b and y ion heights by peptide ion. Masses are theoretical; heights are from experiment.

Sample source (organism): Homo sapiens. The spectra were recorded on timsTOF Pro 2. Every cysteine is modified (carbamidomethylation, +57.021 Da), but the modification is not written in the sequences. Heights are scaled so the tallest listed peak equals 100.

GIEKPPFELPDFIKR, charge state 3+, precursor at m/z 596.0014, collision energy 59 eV
175.119=46% "y1"
303.214=68% "y2"
416.298=32% "y3"
428.250=49% "b4"
525.303=50% "b5"
563.366=35% "y4"
678.393=19% "y5"
769.424=27% "b7"
775.446=100% "y6"
888.530=29% "y7"
898.467=23% "b8"
1017.573=32% "y8"
1164.641=22% "y9"
1261.694=16% "y10"

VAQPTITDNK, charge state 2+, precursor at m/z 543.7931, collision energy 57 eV
171.113=37% "b2"
261.156=67% "y2"
299.171=25% "b3"
376.183=25% "y3"
477.230=100% "y4"
590.314=25% "y5"
691.362=40% "y6"
788.415=31% "y7"
987.511=32% "y9"

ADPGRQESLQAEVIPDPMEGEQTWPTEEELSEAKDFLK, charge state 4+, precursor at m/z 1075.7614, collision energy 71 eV
421.194=100% "b8^2"
522.292=33% "y4"
541.765=85% "b10^2"
641.805=52% "b12^2"
691.339=95% "b13^2"
721.424=67% "y6"
747.881=78% "b14^2"
754.348=21% "b7"
796.407=77% "b15^2"
1050.583=32% "y9"
1119.034=49% "y19^2"
1308.668=22% "y11"
1403.642=63% "y24^2"
1635.811=42% "y14"

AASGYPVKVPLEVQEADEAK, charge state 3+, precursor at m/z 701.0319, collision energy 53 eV
218.150=57% "y2"
230.114=52% "b3"
347.193=45% "y3"
462.219=100% "y4"
533.257=26% "y5"
547.251=76% "b6"
614.806=24% "y11^2"
646.320=58% "b7"
662.299=30% "y6"
664.341=73% "y12^2"
728.388=76% "y13^2"
790.358=64% "y7"
826.449=57% "y15^2"
889.426=57% "y8"
907.980=74% "y16^2"
980.007=70% "y18^2"
1018.469=53% "y9"
1083.620=15% "b11"
1131.553=59% "y10"
1228.606=56% "y11"

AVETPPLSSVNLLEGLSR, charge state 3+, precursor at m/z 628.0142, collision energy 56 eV
171.113=46% "b2"
262.151=28% "y2"
300.155=52% "b3"
375.235=55% "y3"
394.237=26% "y7^2"
401.203=25% "b4"
432.257=100% "y4"
498.256=12% "b5"
561.299=74% "y5"
595.309=7% "b6"
674.383=44% "y6"
708.393=44% "b7"
741.420=50% "y14^2"
787.467=35% "y7"
795.425=39% "b8"
856.465=24% "y16^2"
882.457=14% "b9"
901.510=58% "y8"
981.525=46% "b10"
1000.579=36% "y9"
1087.611=25% "y10"
1174.643=33% "y11"
1287.727=31% "y12"
1384.779=10% "y13"

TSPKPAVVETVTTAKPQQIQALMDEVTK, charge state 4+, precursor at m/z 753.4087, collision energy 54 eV
189.087=33% "b2"
248.160=48% "y2"
347.229=93% "y3"
390.734=62% "b8^2"
414.235=29% "b4"
455.256=46% "b9^2"
476.271=31% "y4"
505.779=28% "b10^2"
511.287=20% "b5"
517.763=42% "y9^2"
555.314=32% "b11^2"
574.305=28% "y10^2"
582.325=12% "b6"
591.298=28% "y5"
605.838=49% "b12^2"
656.361=42% "b13^2"
681.393=90% "b7"
702.364=14% "y12^2"
722.339=54% "y6"
750.890=26% "y13^2"
780.461=37% "b8"
804.454=26% "b16^2"
814.937=44% "y14^2"
835.423=34% "y7"
850.456=40% "y15^2"
868.483=20% "b17^2"
900.980=31% "y16^2"
906.460=44% "y8"
909.504=29% "b9"
932.512=35% "b18^2"
951.504=53% "y17^2"
989.054=25% "b19^2"
1001.038=41% "y18^2"
1010.552=49% "b10"
1034.519=100% "y9"
1051.562=32% "y19^2"
1109.620=11% "b11"
1116.083=79% "y20^2"
1145.144=33% "b22^2"
1147.603=5% "y10"
1165.617=28% "y21^2"
1275.661=21% "y11"
1382.753=13% "b14"
1403.720=19% "y12"
1500.773=25% "y13"
1510.848=15% "b15"

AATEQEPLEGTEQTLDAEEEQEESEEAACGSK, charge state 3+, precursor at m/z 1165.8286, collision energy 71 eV
234.145=22% "y2"
244.129=17% "b3"
291.166=53% "y3"
373.172=12% "b4"
451.197=100% "y4"
469.698=13% "y9^2"
501.230=38% "b5"
522.234=84% "y5"
534.219=10% "y10^2"
593.271=31% "y6"
630.273=66% "b6"
662.770=6% "y12^2"
722.314=35% "y7"
727.291=16% "y13^2"
727.326=20% "b7"
791.812=14% "y14^2"
840.410=24% "b8"
851.356=25% "y8"
856.334=12% "y15^2"
891.852=15% "y16^2"
938.388=42% "y9"
949.366=10% "y17^2"
969.452=36% "b9"
1005.908=13% "y18^2"
1026.474=9% "b10"
1056.432=14% "y19^2"
1067.431=24% "y10"
1120.461=21% "y20^2"
1127.521=16% "b11"
1184.982=13% "y21^2"
1196.474=34% "y11"
1235.506=9% "y22^2"
1256.564=16% "b12"
1264.017=4% "y23^2"
1324.532=10% "y12"
1328.538=2% "y24^2"
1384.623=5% "b13"
1385.080=10% "y25^2"
1433.606=21% "y26^2"
1453.575=20% "y13"
1485.670=2% "b14"
1498.128=13% "y27^2"
1582.617=18% "y14"
1598.754=7% "b15"
1711.660=4% "y15"
1712.721=5% "y31^2"
1713.781=10% "b16"
1782.697=9% "y16"
1784.818=10% "b17"
1897.724=19% "y17"
1913.861=4% "b18"

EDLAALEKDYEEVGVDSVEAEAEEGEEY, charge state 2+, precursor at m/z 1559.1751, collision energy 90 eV
245.077=94% "b2"
311.124=30% "y2"
358.161=66% "b3"
429.198=99% "b4"
440.166=58% "y3"
497.188=28% "y4"
500.235=100% "b5"
613.319=94% "b6"
626.230=81% "y5"
742.362=54% "b7"
755.273=66% "y6"
826.310=34% "y7"
870.457=50% "b8"
955.353=54% "y8"
985.484=46% "b9"
1026.390=39% "y9"
1148.547=33% "b10"
1155.432=53% "y10"
1254.501=26% "y11"
1277.590=42% "b11"
1341.533=38% "y12"
1406.632=86% "b12"
1456.560=38% "y13"
1505.701=38% "b13"
1555.628=33% "y14"
1562.722=9% "b14"
1612.650=70% "y15"
1661.791=46% "b15"
1711.718=70% "y16"
1776.817=29% "b16"
1840.761=35% "y17"
1962.918=25% "b18"
1969.803=22% "y18"

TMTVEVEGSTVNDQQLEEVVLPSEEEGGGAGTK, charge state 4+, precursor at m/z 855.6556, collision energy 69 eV
305.182=64% "y3"
433.241=53% "y5"
490.262=76% "y6"
547.283=34% "y7"
559.752=93% "y12^2"
661.323=71% "b6"
676.326=53% "y8"
790.365=64% "b7"
805.369=14% "y9"
934.411=11% "y10"
1021.443=53% "y11"
1118.496=100% "y12"

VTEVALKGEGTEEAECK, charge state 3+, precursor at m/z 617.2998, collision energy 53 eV
507.223=81% "y4"
619.272=34% "y11^2"
825.388=81% "y15^2"
923.378=100% "y8"
1052.420=54% "y9"
1109.442=31% "y10"
1237.536=39% "y11"
1421.658=54% "y13"

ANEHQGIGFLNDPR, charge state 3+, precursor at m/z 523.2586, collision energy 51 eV
175.119=14% "y1"
186.087=12% "b2"
272.172=100% "y2"
315.130=11% "b3"
387.199=8% "y3"
452.189=19% "b4"
501.242=7% "y4"
580.247=7% "b5"
614.326=11% "y5"
637.269=23% "b6"
750.353=10% "b7"
761.394=8% "y6"
807.374=15% "b8"
818.416=10% "y7"
954.443=1% "b9"
988.521=8% "y9"
1181.570=7% "b11"